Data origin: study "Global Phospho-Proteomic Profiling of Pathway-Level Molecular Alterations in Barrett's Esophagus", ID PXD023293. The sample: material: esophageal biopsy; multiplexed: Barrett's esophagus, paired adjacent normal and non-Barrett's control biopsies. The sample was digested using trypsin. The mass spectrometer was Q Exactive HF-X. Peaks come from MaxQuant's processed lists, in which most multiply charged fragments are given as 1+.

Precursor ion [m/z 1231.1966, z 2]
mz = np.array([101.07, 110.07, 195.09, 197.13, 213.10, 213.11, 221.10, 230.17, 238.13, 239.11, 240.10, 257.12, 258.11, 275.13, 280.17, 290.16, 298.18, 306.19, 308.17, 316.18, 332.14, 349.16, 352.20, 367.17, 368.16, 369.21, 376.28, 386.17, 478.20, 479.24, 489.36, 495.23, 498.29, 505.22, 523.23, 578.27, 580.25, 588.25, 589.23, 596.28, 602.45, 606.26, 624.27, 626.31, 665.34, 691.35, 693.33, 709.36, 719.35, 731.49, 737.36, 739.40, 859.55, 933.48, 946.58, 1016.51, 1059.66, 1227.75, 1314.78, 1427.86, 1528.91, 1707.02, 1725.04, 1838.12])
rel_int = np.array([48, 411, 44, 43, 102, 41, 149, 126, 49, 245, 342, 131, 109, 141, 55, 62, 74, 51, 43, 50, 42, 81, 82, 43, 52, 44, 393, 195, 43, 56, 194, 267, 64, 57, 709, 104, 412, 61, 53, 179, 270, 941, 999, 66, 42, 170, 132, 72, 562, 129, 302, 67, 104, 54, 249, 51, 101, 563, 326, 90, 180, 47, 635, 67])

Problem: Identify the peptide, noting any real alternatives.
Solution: [Acetyl]-SQQHTLPVTLSPALSQELLK[TMT6plex] (0.99)

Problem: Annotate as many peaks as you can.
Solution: 376.28 y1, 489.36 y2, 602.45 y3, 731.49 y4, 859.55 y5, 946.58 y6, 1059.66 y7, 1227.75 y9, 1314.78 y10, 1427.86 y11, 1528.91 y12, 1725.04 y14, 1838.12 y15, 258.11 b2, 386.17 b3, 523.23 b4, 624.27 b5, 737.36 b6, 933.48 b8, 1707.02 y14-H2O, 240.10 b2-H2O, 368.16 b3-H2O, 505.22 b4-H2O, 606.26 b5-H2O, 719.35 b6-H2O, 1016.51 b9-H2O, 495.23 a4, 596.28 a5, 709.36 a6, 197.13 int. PV, 221.10 int. HT-H2O, 239.11 int. HT, 257.12 int. QQ, 280.17 int. PVT-H2O, 298.18 int. PVT, 349.16 int. QHT-H2O, 352.20 int. HTL, 367.17 int. QHT, 369.21 int. LSPA, 498.29 int. PVTLS, 626.31 int. PALSQE, 101.07 immonium Q, 110.07 immonium H, 230.17 cleaved tag

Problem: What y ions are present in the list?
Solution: y1, y2, y3, y4, y5, y6, y7, y9, y10, y11, y12, y14 and y15.

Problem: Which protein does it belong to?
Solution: Involucrin (IVL, P07476), residues 2 to 21.

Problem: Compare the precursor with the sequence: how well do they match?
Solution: The calculated m/z comes out at 1231.1968, for an error of -0.2 ppm.